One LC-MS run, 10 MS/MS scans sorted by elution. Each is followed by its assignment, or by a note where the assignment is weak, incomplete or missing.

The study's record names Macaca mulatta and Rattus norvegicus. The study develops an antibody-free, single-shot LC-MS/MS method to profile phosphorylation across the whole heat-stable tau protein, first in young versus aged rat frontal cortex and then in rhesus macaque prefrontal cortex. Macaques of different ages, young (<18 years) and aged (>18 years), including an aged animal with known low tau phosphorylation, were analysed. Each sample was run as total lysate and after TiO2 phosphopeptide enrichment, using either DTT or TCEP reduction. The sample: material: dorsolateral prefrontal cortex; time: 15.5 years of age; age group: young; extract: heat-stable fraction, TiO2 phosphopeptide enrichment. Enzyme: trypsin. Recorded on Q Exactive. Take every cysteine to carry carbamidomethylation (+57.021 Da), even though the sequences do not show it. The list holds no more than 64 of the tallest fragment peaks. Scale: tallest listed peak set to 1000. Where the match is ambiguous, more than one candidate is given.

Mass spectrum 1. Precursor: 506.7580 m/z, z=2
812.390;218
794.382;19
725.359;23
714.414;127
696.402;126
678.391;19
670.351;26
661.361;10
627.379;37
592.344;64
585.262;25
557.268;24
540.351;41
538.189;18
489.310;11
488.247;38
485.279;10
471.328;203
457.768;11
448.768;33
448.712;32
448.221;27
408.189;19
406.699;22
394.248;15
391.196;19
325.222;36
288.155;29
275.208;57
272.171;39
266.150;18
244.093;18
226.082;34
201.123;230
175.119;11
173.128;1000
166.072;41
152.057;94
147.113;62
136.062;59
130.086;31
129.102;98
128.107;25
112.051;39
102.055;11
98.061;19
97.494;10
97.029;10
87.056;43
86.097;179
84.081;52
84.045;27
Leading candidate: SLSSS[+79.9663]PVKK 95%
Modified residues: phosphorylation on S5
Formula: C40H74N11O17P
Order not shown by the fragments: S1-L2, S4-S5, P6-V7
What each peak is:
84.081: K-NH3 immonium
86.097: L/I immonium
129.102: y1-H2O
130.086: y1-NH3
147.113: y1
173.128: a2
201.123: b2
275.208: y2
288.155: b3
325.222: int(PVK)
406.699: y7++
457.768: precursor-H3PO4++
471.328: y4
540.351: y5-H3PO4
627.379: y6-H3PO4
714.414: y7-H3PO4
725.359: y6
794.382: y7-H2O
812.390: y7

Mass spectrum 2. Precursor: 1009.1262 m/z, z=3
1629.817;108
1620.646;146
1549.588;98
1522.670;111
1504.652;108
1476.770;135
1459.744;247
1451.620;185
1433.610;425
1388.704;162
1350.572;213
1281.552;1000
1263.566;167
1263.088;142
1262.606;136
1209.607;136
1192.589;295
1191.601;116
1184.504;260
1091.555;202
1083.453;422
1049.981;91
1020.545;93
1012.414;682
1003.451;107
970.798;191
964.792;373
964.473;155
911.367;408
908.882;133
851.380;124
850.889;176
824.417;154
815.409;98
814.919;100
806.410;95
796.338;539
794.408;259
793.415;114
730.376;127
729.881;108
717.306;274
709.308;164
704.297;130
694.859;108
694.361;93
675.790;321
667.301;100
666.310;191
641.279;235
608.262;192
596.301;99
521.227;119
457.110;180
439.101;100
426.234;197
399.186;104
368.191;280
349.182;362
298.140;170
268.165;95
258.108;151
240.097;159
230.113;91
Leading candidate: QEKPAEKPAETPVATS[+79.9663]PTATDSTSGDSSR 98%
Modified residues: phosphorylation on S16
Formula: C120H198N35O54P
Order not shown by the fragments: Q1-E2, K3-T11, P12-V13, T15-S16, G25-D26, S27-R29
What each peak is:
230.113: a2
240.097: b2-H2O
258.108: b2
268.165: int(PVA)
298.140: int(PAE)
349.182: y3
368.191: b3-H2O
399.186: int(PAET)
426.234: int(EKPA)
521.227: y5
596.301: b11-H2O++
608.262: y6
641.279: y13++
666.310: b6-NH3
675.790: y14-H3PO4++
694.361: b13-H2O++
694.859: b13-NH3++
709.308: y7
729.881: b14-H2O++
730.376: b14-NH3++
793.415: b7-H2O
794.408: b7-NH3
796.338: y8
908.882: y18++
911.367: y9
1003.451: precursor-NH3+++
1012.414: y10
1083.453: y11
1184.504: y12
1191.601: b11-H2O
1192.589: b11-NH3
1209.607: b11
1281.552: y13
1350.572: y14-H3PO4
1388.704: b13-NH3
1451.620: y15-H3PO4
1459.744: b14-NH3
1476.770: b14
1522.670: y16-H3PO4
1549.588: y15
1620.646: y16

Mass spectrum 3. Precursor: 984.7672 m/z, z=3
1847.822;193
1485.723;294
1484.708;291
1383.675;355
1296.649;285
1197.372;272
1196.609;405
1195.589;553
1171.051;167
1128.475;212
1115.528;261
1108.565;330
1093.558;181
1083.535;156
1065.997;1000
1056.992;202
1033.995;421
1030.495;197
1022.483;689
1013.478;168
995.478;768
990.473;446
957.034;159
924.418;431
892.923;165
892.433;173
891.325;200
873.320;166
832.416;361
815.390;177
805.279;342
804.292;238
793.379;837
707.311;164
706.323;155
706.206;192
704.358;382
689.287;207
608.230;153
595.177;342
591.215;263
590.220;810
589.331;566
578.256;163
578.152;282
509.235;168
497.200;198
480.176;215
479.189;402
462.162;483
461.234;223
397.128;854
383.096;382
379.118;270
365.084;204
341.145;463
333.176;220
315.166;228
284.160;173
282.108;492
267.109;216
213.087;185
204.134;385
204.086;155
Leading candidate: QSS[+79.9663]PDQVSPVSEM[+15.9949]TSTSLYQDKQEGK 85% or QS[+79.9663]SPDQVSPVSEM[+15.9949]TSTSLYQDKQEGK 10%
Modified residues: phosphorylation on S3 and oxidation on M13
Formula: C118H191N32O52PS
Order not shown by the fragments: Q1-S3, P4-D5, P9-V10, S11-M13, G25-K26
What each peak is (first sequence):
204.134: y2
213.087: int(PD)
284.160: int(VSP)
315.166: y3-H2O
333.176: y3
341.145: int(PDQ)
365.084: b3-H2O
383.096: b3
461.234: y4
497.200: b5-H3PO4
578.152: b5-NH3
589.331: y5
595.177: b5
704.358: y6
706.206: b6-NH3
804.292: b7-H2O
805.279: b7-NH3
815.390: y7-NH3
832.416: y7
891.325: b8-H2O
924.418: y16++
990.473: y18-CH4SO++
995.478: y8
1013.478: y18-H2O++
1022.483: y18++
1033.995: y19-CH4SO++
1056.992: y19-H2O++
1065.997: y19++
1083.535: y20-CH4SO++
1108.565: y9
1115.528: y20++
1171.051: y21-NH3++
1195.589: y10
1296.649: y11
1383.675: y12
1484.708: y13
1485.723: y13 isotope
1847.822: y16

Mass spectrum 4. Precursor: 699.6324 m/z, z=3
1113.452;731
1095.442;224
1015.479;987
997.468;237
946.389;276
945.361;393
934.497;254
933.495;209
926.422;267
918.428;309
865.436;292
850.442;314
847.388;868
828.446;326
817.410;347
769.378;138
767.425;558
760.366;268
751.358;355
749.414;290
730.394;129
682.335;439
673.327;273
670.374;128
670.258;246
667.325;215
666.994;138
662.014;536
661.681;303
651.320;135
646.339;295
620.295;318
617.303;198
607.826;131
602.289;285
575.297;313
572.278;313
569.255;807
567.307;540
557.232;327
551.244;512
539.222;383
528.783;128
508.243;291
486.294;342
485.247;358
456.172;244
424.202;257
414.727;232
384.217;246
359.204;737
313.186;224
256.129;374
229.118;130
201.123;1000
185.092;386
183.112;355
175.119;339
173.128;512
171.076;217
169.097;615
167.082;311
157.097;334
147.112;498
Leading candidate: TS[+79.9663]SESIISVPASSTSGS[+79.9663]PSR 45% or TSSES[+79.9663]IISVPASSTSGS[+79.9663]PSR 25% or TSS[+79.9663]ESIISVPASSTSGS[+79.9663]PSR 10% or TSSESIIS[+79.9663]VPASSTSGS[+79.9663]PSR 10%
What each peak is (first sequence):
171.076: b2-H3PO4
175.119: y1
256.129: int(PAS)
359.204: y3
424.202: y9-H3PO4++
485.247: y5-H3PO4
508.243: y11-H3PO4++
557.232: y11++
572.278: y6-H3PO4
670.258: y6
673.327: y7-H3PO4
760.366: y8-H3PO4
847.388: y9-H3PO4
918.428: y10-H3PO4
945.361: y9
1015.479: y11-H3PO4
1095.442: y11-H2O
1113.452: y11

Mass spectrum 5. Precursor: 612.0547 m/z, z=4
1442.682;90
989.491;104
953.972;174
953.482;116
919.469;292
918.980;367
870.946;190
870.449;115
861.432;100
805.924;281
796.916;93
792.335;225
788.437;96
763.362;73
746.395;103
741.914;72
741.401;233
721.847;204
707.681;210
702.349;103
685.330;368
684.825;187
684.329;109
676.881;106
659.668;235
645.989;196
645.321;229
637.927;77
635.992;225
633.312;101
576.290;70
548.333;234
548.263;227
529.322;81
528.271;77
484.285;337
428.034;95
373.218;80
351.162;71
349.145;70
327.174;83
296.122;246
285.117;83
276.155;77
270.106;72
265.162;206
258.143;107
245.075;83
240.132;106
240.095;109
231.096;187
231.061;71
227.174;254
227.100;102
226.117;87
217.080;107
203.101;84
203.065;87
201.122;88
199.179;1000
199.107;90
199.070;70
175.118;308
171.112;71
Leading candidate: ILGSAS[+79.9663]PEEEQEKPILDRPTR 95%
Modified residues: phosphorylation on S6
Formula: C101H170N29O39P
Order not shown by the fragments: G3-P7, Q11-E12, P14-D17, P19-T20
What each peak is:
175.118: y1
199.179: a2
227.174: b2
240.132: int(LGS-H2O)
258.143: int(LGS)
265.162: y4++
373.218: y3
484.285: y8++
529.322: y4
548.333: y9++
676.881: y11++
741.401: y12++
796.916: y13-H2O++
805.924: y13++
861.432: y14-H2O++
870.449: y14++
870.946: y14++ isotope
953.482: y16-H3PO4++

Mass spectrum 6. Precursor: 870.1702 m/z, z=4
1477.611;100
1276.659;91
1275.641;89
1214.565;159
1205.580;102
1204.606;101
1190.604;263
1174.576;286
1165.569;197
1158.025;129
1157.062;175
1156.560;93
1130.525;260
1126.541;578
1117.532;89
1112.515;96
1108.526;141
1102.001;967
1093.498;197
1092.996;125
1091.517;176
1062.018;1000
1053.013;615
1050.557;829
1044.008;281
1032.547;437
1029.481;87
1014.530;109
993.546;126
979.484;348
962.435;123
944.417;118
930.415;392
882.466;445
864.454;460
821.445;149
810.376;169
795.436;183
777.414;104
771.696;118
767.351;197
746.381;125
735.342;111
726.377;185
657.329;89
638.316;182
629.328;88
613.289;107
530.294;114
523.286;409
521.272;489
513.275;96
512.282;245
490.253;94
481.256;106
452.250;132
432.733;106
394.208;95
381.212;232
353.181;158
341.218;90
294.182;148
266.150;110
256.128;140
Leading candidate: AKTQTPPASPAPQPTEERLPSS[+79.9663]PVYEDAASFK 70% or AKTQTPPASPAPQPTEERLPS[+79.9663]SPVYEDAASFK 20% or AKTQTPPAS[+79.9663]PAPQPTEERLPSSPVYEDAASFK 5%
What each peak is (first sequence):
256.128: int(PAS)
266.150: int(PPA)
294.182: y2
353.181: int(PPAS)
381.212: y3
394.208: int(PAPQ)
432.733: b9-H2O++
452.250: y4
481.256: b10-H2O++
512.282: b5-H2O
521.272: int(PPASPA)
523.286: y5
530.294: b5
629.328: b13-H2O++
638.316: y6
726.377: int(PTEERL)
767.351: y7
777.414: b8-H2O
795.436: b8
864.454: b9-H2O
882.466: b9
930.415: y8
1029.481: y9
1032.547: b11-H2O
1050.557: b11
1053.013: y19-H3PO4++
1092.996: y19-H2O++
1093.498: y30+++
1102.001: y19++
1108.526: y10-H2O
1126.541: y10
1165.569: y21-H3PO4++
1214.565: y21++
1477.611: y13

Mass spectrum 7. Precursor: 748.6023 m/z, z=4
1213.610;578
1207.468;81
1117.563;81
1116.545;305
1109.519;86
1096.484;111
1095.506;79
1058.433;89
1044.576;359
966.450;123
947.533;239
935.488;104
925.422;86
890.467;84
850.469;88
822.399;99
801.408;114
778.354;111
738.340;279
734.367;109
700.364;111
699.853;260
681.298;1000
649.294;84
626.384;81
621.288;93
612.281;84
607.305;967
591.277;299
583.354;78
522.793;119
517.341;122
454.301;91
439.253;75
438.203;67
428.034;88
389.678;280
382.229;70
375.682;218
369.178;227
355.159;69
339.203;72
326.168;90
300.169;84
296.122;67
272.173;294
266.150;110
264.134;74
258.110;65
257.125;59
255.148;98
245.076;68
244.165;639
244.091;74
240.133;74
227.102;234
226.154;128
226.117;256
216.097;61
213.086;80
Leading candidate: YREYS[+79.9663]PPYAPSHQQYPPSHATPLPK 99%
Modified residues: phosphorylation on S5
Formula: C135H192N35O41P
Order not shown by the fragments: Y1-Y4, S5-A9, P10-Y15, A20-T21, P22-L23, P24-K25
What each peak is:
226.154: y2-H2O
244.165: y2
382.229: y7++
389.678: b6-H3PO4++
438.203: b7-H3PO4++
454.301: y4
522.793: y10++
612.281: b4
626.384: y6
681.298: b5-H3PO4
778.354: b6-H3PO4
850.469: y8
925.422: b15-H3PO4++
947.533: y9
1044.576: y10
1109.519: b9-H3PO4
1207.468: b9

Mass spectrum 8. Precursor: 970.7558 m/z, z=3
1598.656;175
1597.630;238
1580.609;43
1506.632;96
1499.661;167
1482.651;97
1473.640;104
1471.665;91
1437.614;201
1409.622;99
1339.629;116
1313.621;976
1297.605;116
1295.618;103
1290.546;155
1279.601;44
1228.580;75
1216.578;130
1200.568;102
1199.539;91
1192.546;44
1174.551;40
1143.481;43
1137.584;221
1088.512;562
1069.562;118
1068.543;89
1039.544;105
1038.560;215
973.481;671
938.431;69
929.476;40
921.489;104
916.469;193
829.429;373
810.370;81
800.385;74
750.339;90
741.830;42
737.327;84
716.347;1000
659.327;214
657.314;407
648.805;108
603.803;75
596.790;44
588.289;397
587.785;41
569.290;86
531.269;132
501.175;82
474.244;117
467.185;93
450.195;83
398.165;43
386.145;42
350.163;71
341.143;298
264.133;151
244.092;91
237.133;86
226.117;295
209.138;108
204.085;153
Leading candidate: DSS[+79.9663]PPGPRPTAFFCPQDGSLGAGGPAMR 60% or DS[+79.9663]SPPGPRPTAFFCPQDGSLGAGGPAMR 25%
What each peak is (first sequence):
226.117: int(PQ)
244.092: int(QD)
341.143: int(PQD)
350.163: y8-NH3++
386.145: int(CPQ)
398.165: int(PQDG)
474.244: y4
501.175: int(CPQD)
531.269: y5
588.289: y6
596.790: b12-H3PO4++
648.805: y14-NH3++
657.314: y14++
659.327: y7
716.347: y8
737.327: y15++
750.339: b14-H3PO4++
829.429: y9
916.469: y10
973.481: y11
1088.512: y12
1143.481: b11
1199.539: y13-NH3
1216.578: y13
1290.546: b12
1295.618: y14-H2O
1313.621: y14
1339.629: b13-H3PO4
1409.622: a13
1437.614: b13
1473.640: y15
1499.661: b14-H3PO4
1580.609: b14-NH3
1597.630: b14

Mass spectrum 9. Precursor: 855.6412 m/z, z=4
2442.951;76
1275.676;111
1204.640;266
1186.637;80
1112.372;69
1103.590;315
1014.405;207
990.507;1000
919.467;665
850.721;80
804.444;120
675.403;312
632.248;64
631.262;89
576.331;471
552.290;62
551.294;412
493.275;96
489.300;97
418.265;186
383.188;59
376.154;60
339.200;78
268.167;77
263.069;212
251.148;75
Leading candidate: HLSNVSS[+79.9663]TGSIDM[+15.9949]VDS[+79.9663]PQLATLADEVSASLAK 15% or HLSNVSSTGS[+79.9663]IDM[+15.9949]VDS[+79.9663]PQLATLADEVSASLAK 15% or HLSNVS[+79.9663]STGSIDM[+15.9949]VDS[+79.9663]PQLATLADEVSASLAK 10% or HLSNVSST[+79.9663]GSIDM[+15.9949]VDS[+79.9663]PQLATLADEVSASLAK 10%
What each peak is (first sequence):
251.148: b2
263.069: int(DM[+15.9949])
339.200: int(PQL)
376.154: int(IDM[+15.9949])
418.265: y4
489.300: y5
551.294: b5
552.290: y11++
576.331: y6
631.262: b12-NH3++
675.403: y7
804.444: y8
919.467: y9
990.507: y10
1103.590: y11
1186.637: y12-H2O
1204.640: y12
1275.676: y13

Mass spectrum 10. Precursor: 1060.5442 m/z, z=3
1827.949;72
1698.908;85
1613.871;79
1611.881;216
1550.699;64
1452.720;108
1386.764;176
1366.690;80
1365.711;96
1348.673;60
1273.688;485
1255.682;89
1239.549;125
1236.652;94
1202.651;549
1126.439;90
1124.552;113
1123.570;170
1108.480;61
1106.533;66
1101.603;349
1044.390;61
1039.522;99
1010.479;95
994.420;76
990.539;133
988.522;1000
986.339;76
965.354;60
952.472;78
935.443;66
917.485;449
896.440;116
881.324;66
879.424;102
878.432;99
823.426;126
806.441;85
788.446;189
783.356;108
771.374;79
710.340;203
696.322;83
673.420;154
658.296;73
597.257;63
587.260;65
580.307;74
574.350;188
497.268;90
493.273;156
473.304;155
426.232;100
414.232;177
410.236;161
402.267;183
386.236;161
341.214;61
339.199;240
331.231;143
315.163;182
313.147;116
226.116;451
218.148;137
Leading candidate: LSNVSS[+79.9663]SGSINLLESPQLATLAEDVTAALAK 30% or LSNVSSS[+79.9663]GSINLLESPQLATLAEDVTAALAK 30% or LSNVS[+79.9663]SSGSINLLESPQLATLAEDVTAALAK 20% or LSNVSSSGS[+79.9663]INLLESPQLATLAEDVTAALAK 10%
What each peak is (first sequence):
218.148: y2
226.116: int(PQ)
313.147: int(SPQ)
315.163: b3
331.231: y3
339.199: int(PQL)
341.214: int(INL)
386.236: a4
402.267: y4
410.236: int(PQLA)
414.232: b4
426.232: int(SPQL)
473.304: y5
574.350: y6
673.420: y7
788.446: y8
806.441: y16++
881.324: b9-H2O
917.485: y9
988.522: y10
994.420: b10-H2O
1101.603: y11
1202.651: y12
1239.549: b12
1255.682: y13-H2O
1273.688: y13
1386.764: y14
1550.699: b15-H2O
1611.881: y16
1698.908: y17
1827.949: y18